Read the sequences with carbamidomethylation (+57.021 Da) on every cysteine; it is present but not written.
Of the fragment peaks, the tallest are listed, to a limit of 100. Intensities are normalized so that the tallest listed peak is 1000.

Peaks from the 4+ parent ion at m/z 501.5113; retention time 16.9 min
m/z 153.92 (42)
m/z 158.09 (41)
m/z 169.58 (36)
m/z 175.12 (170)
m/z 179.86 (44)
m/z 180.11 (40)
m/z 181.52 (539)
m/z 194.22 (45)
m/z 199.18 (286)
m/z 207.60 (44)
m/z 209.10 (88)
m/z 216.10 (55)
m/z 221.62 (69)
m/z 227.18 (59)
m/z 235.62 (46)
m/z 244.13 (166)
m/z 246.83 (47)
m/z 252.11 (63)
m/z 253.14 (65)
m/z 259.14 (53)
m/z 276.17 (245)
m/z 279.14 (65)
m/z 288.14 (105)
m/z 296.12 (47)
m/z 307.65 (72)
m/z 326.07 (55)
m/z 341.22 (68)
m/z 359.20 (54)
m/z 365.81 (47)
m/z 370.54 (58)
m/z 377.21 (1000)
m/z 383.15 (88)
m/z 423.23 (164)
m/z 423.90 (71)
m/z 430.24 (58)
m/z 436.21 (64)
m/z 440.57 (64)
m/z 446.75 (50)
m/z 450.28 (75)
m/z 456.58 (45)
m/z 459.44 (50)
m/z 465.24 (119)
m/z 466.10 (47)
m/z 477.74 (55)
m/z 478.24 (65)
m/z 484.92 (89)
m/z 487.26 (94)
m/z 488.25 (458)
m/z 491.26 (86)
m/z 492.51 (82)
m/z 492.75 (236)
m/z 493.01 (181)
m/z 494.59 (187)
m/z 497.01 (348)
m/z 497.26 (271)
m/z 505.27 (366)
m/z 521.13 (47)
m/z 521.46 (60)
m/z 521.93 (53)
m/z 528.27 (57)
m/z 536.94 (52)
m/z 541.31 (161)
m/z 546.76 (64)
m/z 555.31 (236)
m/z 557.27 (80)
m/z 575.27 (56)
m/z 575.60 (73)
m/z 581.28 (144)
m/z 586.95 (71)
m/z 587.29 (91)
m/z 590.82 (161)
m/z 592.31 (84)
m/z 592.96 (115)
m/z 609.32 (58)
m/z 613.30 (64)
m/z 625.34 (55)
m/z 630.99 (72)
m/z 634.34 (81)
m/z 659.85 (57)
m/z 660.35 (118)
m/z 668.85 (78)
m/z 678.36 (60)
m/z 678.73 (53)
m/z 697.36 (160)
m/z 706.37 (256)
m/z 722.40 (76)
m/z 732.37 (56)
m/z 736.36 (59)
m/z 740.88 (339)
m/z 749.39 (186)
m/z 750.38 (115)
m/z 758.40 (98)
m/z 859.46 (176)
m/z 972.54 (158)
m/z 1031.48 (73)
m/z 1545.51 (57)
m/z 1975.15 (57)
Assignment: LINHMIHIHASSGSQTTR
Confidence in the match: 0.99
Alternative assignments: nothing close
Error: -0.3 ppm
Intensity explained: 59%
Bond coverage: 14 of 17
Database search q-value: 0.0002
Observed mass: 2002.016 Da
Stretches of unproven order: H4-M5, S12-G13
Explained peaks: 175.12 y1; 276.17 y2; 377.21 y3; 505.27 y4; 253.14 y4 2+; 592.31 y5; 736.36 y7; 1031.48 y10; 592.96 y16 3+; 227.18 b2; 341.22 b3; 609.32 b5; 722.40 b6; 859.46 b7; 430.24 b7 2+; 972.54 b8; 555.31 b9 2+; 370.54 b9 3+; 590.82 b10 2+; 634.34 b11 2+; 423.23 b11 3+; 706.37 b13 2+; 158.09 y1-NH3; 259.14 y2-NH3; 359.20 y3-H2O; 180.11 y3-H2O 2+; 487.26 y4-H2O; 488.25 y4-NH3; 244.13 y4-H2O 2+; 575.27 y5-NH3; 288.14 y5-NH3 2+; 625.34 b11-H2O 2+; 668.85 b12-H2O 2+; 697.36 b13-H2O 2+; 740.88 b14-H2O 2+; 199.18 a2; 497.01 p-H2O 4+; 497.26 p-NH3 4+; 209.10 HA internal; 216.10 SQ internal; 252.11 NH internal; 383.15 NHM internal

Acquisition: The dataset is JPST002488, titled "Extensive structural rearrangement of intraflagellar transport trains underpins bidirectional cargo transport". organism=Chlamydomonas reinhardtii. Recorded for this sample: strain: CC-4422 (dhc1b-3, mt+); genotype: dhc1b-3 temperature-sensitive dynein-2 heavy chain mutant; material: cilia; treatment: 34 °C for 10 hours, in situ DSSO cross-linking; medium: Tris-acetate-phosphate (TAP); extract: DSSO cross-linked peptides, size exclusion chromatography fraction; fraction: SEC C4. The protein sample was treated with trypsin for digestion. Instrument = Orbitrap Eclipse.